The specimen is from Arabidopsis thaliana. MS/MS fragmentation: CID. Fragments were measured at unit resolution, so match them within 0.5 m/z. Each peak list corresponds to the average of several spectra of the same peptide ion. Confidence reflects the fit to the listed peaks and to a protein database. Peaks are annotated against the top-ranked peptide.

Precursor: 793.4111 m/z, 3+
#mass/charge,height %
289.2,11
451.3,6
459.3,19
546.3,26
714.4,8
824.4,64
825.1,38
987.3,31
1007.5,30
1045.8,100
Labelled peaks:
mz,ion
289.2,y2
459.3,y4
546.3,y5
1007.5,y9
824.4,b12^2
1045.8,b17^2
714.4,y7-NH3
987.3,b16-H2O^2
Best hit: (itraq8)-HVC(cam)INVVSSAFEGQSAVNR, 0.90
Mods: an iTRAQ 8-plex tag on the N-terminus and carbamidomethylation on C3 | Monoisotopic mass: 2377.2115 Da | Share of listed intensity explained: 87% | Backbone bonds with an ion: 5 of 18 | From protein: Protein BOLA4, chloroplastic/mitochondrial (BOLA4, Q9LF68) | Residues: 129-147 | Organism: Arabidopsis thaliana | Order not shown by the fragments: H1-A10, F11-E12, G13-Q14, A16-V17, N18-R19